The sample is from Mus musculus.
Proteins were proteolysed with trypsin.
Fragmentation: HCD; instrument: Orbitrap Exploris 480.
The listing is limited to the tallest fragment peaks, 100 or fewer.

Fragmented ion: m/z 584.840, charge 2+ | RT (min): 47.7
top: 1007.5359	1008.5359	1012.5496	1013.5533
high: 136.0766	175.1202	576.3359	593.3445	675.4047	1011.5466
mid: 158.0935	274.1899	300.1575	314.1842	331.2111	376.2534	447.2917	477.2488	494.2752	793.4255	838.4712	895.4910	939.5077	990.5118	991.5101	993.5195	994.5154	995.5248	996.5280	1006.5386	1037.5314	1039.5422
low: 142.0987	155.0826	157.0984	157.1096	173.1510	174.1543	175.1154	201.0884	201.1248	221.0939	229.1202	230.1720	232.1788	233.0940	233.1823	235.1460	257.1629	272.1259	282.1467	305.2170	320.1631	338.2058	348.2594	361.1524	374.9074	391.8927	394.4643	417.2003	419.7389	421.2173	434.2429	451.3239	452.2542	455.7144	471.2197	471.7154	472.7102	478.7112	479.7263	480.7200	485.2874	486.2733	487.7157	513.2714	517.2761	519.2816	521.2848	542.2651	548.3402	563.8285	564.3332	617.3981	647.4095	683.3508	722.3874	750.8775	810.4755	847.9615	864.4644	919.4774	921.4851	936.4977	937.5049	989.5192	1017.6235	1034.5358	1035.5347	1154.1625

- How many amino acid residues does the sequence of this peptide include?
  The peptide has 8 residues.

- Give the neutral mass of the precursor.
  Mass (neutral) 1167.665 Da, computed as (m/z − 1.00728) × 2.

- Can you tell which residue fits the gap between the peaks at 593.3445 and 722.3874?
  A gap of 129.0429 fits glutamate (E), residue mass 129.0426.

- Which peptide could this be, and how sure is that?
  [+304.2071]-AAEVYGVR
Reliability: very high

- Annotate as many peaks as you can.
  136.08,imm. Y
157.11,y1-H2O
158.09,y1-NH3
175.12,y1
257.16,y2-NH3
274.19,y2
282.15,AEV-H2O internal
300.16,AEV internal
305.22,tag ion
314.18,y3-NH3
320.16,VYG internal
331.21,y3
348.26,a1
376.25,b1
447.29,b2
477.25,y4-NH3
494.28,y4
548.34,a3
576.34,b3
593.34,y5
647.41,a4
675.40,b4
722.39,y6
793.43,y7
810.48,a5
838.47,b5
895.49,b6

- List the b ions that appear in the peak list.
  b1, b2, b3, b4, b5 and b6.

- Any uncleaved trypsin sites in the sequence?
  Count: 0.

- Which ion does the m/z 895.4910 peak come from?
  Peak m/z 895.4910 -> b6: the first 6 residues (AAEVYG), charge 1+.